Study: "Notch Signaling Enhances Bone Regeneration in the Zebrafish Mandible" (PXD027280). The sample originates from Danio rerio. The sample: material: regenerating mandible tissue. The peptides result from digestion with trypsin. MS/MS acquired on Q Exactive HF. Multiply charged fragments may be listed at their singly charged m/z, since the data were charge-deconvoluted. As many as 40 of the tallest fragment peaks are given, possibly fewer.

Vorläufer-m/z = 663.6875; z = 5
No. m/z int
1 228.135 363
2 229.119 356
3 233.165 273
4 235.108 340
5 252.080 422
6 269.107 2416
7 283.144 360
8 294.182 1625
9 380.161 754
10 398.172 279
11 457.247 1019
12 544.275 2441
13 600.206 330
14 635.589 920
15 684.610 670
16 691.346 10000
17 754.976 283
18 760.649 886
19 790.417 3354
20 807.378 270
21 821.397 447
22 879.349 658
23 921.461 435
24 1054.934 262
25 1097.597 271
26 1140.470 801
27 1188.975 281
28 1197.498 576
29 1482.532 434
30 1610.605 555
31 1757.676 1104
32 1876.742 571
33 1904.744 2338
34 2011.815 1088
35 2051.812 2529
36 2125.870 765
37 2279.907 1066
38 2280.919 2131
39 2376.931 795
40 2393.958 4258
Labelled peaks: y5+ 691.346, b19+ 2393.958, y6+ 790.417, b16+ 2051.812, y4+ 544.275, b2+ 269.107, b15+ 1904.744, b18+ 13C 2280.919, y2+ 294.182, b14+ 1757.676, b18+ 2279.907, y3+ 457.247, b15+++ 635.589, b18+++ 760.649, b18++ 1140.470, b19-NH3+ 2376.931, internal FSY-H2O 380.161, b16+++ 684.610, b14++ 879.349, b19++ 1197.498, a15+ 1876.742, b13+ 1610.605, y7+ 921.461, b12+ 1482.532, internal LD 229.119, internal FS 235.108, b5+ 600.206, b19-NH3++ 1188.975, internal FSY 398.172
ID: MHSEDSPDH(cam)HDHQFFFLDNMVFSYFK [20%] or MHSEDSPDHH(cam)DHQFFFLDNMVFSYFK [20%] or MHSEDSPDHHDH(cam)QFFFLDNMVFSYFK [20%]
Observed mass: 3313.401 Da